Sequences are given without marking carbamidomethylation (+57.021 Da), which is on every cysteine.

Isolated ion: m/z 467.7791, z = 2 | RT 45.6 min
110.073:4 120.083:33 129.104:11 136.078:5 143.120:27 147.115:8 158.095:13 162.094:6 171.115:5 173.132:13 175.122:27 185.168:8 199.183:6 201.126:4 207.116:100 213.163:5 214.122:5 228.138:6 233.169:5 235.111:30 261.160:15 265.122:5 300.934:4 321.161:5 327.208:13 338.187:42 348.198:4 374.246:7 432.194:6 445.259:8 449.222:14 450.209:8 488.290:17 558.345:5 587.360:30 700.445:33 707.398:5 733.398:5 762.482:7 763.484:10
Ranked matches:
1. SFIVNLNK	near certain, 99%
Elemental formula: C43H71N11O12
Calculated monoisotopic mass: 933.5284 Da
Protein's organism: Brochothrix thermosphacta
Precursor neutral mass: 933.544 Da
Order taken from the database: S1-F2
Explained peaks: immonium F 120.083, y1-H2O 129.104, y1 147.115, int IV-CO 185.168, a2 207.116, int IV 213.163, int VN 214.122, int NL 228.138, b2 235.111, y2 261.160, int IVN 327.208, b3 348.198, y3 374.246, y4 488.290, y5 587.360, y6 700.445

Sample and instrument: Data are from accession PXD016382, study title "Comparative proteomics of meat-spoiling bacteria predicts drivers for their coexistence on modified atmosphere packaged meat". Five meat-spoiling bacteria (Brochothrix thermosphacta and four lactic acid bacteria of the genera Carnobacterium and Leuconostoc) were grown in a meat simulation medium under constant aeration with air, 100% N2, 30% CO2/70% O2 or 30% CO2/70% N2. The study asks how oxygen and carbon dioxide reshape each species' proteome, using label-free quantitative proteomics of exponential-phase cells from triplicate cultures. Experimental condition: material: bacterial cells; medium: meat simulation medium; time: exponential growth phase. Proteolysis: trypsin. MS/MS on Q Exactive HF-X, fragmentation by HCD.